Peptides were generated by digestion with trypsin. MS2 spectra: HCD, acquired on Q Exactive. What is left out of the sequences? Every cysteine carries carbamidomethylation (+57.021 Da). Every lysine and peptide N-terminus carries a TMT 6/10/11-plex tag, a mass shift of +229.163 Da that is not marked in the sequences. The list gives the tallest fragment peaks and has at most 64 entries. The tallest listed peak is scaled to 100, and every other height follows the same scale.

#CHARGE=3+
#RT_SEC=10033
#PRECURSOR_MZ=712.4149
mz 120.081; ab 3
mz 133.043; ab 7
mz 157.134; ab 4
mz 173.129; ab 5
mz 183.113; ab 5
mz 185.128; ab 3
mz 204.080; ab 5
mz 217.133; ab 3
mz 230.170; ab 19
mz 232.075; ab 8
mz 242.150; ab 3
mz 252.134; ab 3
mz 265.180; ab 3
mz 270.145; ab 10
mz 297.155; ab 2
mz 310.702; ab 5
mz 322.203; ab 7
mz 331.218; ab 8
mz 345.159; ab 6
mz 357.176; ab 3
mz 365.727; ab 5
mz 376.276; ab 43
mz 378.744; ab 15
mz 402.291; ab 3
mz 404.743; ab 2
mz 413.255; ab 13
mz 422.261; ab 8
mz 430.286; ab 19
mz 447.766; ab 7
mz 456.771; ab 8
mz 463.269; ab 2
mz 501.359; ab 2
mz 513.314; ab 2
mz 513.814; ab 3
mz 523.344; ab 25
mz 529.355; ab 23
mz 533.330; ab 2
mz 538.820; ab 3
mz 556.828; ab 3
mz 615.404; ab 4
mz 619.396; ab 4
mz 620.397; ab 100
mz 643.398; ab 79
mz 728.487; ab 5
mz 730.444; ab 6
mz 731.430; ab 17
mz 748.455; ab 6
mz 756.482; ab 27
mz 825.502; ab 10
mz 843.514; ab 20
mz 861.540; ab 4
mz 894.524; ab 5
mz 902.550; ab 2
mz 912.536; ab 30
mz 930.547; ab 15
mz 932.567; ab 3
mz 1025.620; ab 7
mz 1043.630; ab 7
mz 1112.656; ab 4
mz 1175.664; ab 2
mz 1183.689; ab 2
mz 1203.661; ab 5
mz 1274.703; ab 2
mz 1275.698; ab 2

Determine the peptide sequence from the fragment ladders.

The precursor sits at m/z 712.4149 with charge 3+, so the neutral mass is 2134.223 Da.

y series, C-terminal residue first, counted from water plus a proton (19.018):
y1 376.276: +357.258 = K(+229.16)
y2 523.344: +147.068 = F
y3 620.397: +97.053 = P
y4 748.455: +128.058 = Q
y5 861.540: +113.085 = L/I
How far from the last y ion to MH+? 1273.69 = a gap, left open

b series from the N-terminal end, starting value H+ (1.007):
b1 331.218: +330.211 = T with the terminal +229.16
b2 430.286: +99.068 = V
b3 529.355: +99.069 = V
b4 643.398: +114.043 = N
b5 756.482: +113.084 = L/I
b6 843.514: +87.032 = S
b7 930.547: +87.033 = S
b8 1043.630: +113.083 = L/I
b9 1203.661: +160.031 = C(+57.02)
b10 1274.703: +71.042 = A

Matched to TVVNISSLCALQPFK, 2134.223 Da calc. Note that the steps do not separate L from I.

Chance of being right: 99%
Fragment matches: 376.276 y1; 523.344 y2; 620.397 y3; 310.702 y3++; 748.455 y4; 861.540 y5; 331.218 b1; 430.286 b2; 529.355 b3; 643.398 b4; 756.482 b5; 843.514 b6; 930.547 b7; 1043.630 b8; 1203.661 b9; 1274.703 b10; 730.444 y4-H2O; 731.430 y4-NH3; 1275.698 y9-NH3; 825.502 b6-H2O; 912.536 b7-H2O; 1025.620 b8-H2O; 402.291 a2; 501.359 a3; 615.404 a4; 728.487 a5; 902.550 a7; 1175.664 a9; 157.134 internal-AL-CO; 185.128 internal-AL; 204.080 internal-CA-CO; 232.075 internal-CA; 242.150 internal-LQ; 345.159 internal-LCA; 120.081 imm(F); 133.043 imm(C(cam)); 230.170 tag ion